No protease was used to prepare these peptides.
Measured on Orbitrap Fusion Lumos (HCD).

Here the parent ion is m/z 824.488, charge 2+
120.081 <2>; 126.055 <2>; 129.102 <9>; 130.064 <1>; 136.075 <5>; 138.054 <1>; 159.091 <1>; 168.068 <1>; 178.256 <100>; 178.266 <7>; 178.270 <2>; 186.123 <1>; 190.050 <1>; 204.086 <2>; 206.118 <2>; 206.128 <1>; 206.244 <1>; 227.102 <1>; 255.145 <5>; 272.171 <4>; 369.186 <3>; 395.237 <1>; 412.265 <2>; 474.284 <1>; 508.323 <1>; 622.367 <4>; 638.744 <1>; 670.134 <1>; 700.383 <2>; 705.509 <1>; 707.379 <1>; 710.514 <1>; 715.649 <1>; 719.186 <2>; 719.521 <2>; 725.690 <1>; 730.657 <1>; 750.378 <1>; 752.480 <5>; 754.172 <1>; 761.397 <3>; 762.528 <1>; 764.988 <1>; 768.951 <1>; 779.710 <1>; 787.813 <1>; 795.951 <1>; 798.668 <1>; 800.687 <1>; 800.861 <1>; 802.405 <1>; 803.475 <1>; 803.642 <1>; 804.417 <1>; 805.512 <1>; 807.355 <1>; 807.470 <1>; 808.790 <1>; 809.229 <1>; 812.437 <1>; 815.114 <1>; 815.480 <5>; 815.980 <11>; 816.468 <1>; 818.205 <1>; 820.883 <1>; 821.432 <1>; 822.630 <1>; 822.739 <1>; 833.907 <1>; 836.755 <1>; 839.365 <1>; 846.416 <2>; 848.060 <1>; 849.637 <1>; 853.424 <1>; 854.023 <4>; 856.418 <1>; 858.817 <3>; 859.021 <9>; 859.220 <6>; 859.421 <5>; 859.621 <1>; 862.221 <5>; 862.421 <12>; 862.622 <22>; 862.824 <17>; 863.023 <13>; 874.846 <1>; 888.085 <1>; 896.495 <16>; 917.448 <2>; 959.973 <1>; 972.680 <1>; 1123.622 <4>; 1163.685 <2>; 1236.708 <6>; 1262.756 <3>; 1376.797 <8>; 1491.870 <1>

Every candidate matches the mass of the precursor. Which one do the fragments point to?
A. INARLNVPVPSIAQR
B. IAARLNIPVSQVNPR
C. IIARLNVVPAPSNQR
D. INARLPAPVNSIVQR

Option B. The b and y ions that match come to 0 for A, 10 for B, 0 for C and 1 for D.

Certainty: near certain
Explained peaks: [(272.17, "y2"), (700.38, "y6"), (896.50, "y8"), (1123.62, "y10"), (1236.71, "y11"), (412.27, "b4"), (752.48, "b7"), (1163.69, "b11"), (1262.76, "b12"), (1376.80, "b13"), (255.15, "y2-NH3"), (369.19, "y3-NH3"), (395.24, "b4-NH3"), (508.32, "b5-NH3"), (622.37, "b6-NH3"), (815.48, "precursor-H2O++"), (815.98, "precursor-NH3++")]